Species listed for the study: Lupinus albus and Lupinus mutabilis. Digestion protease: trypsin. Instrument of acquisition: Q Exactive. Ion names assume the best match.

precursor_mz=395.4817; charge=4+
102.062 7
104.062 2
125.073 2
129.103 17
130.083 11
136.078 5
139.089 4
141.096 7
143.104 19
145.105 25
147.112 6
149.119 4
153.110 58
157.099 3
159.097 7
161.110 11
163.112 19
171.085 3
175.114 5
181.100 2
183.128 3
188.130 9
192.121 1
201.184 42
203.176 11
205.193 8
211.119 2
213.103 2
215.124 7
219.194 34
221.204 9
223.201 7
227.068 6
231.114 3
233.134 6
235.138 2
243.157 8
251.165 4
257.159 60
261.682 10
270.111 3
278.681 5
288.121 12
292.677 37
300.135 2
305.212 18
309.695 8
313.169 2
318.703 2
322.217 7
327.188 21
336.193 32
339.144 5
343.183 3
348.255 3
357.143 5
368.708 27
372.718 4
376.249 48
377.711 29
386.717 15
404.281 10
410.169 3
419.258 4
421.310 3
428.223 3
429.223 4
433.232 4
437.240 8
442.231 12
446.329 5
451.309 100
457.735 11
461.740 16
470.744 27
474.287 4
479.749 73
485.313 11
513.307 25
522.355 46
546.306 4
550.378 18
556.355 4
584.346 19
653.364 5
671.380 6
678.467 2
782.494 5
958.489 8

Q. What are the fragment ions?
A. {"y2+": 522.36, "y2++": 261.68, "b1+": 376.25, "b2+": 513.31, "b2++": 257.16, "b3+": 584.35, "b3++": 292.68, "b4+": 671.38, "b4++": 336.19, "b5++": 386.72, "b7+": 958.49, "b7++": 479.75, "b4-H2O+": 653.36, "b4-H2O++": 327.19, "b5-H2O++": 377.71, "b6-H2O++": 442.23, "b7-H2O++": 470.74, "a1+": 348.26, "a2+": 485.31, "a3+": 556.36, "TEG-H2O internal": 270.11, "TEG internal": 288.12, "whole tag": 305.21}

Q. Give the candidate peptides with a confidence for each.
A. (itraq8)-AHASTEGVAK(itraq8) - very strong

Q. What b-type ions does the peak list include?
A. b1, b2, b3, b4, b5 and b7.

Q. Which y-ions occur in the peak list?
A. y2.